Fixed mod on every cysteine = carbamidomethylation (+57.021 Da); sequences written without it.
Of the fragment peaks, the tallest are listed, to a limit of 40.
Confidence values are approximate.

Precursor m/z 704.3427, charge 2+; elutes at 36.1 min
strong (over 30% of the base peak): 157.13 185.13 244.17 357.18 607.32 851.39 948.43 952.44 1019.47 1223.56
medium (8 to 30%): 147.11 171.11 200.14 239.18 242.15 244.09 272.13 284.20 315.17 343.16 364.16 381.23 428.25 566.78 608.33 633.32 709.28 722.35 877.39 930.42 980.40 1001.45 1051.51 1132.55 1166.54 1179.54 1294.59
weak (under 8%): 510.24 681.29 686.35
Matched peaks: 147.11: y1+ | 244.17: y2+ | 381.23: y3+ | 607.32: y5+ | 722.35: y6+ | 851.39: y7+ | 952.44: y8+ | 1051.51: y9+ | 1166.54: y10+ | 1223.56: y11+ | 1294.59: y12+ | 185.13: b2+ | 242.15: b3+ | 357.18: b4+ | 157.13: a2+ | 244.09: AGD internal | 272.13: GDV internal | 343.16: AGDV internal | 364.16: PEH internal
Candidate peptides:
  LAGDVTEDPEHPK, 0.99
Mods: none
Formula: C60H94N16O23
Monoisotopic mass: 1406.6678 Da
Error: +2.2 ppm
Bonds covered: 11 of 12
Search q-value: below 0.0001

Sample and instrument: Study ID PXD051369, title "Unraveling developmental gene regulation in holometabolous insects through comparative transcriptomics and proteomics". The material is from Bombyx mori. The sample: material: whole animal; time: pupa, day 3 post-pupation; stage: pupa. Proteins were digested with trypsin. Spectra were recorded on Orbitrap Exploris 480 using HCD fragmentation.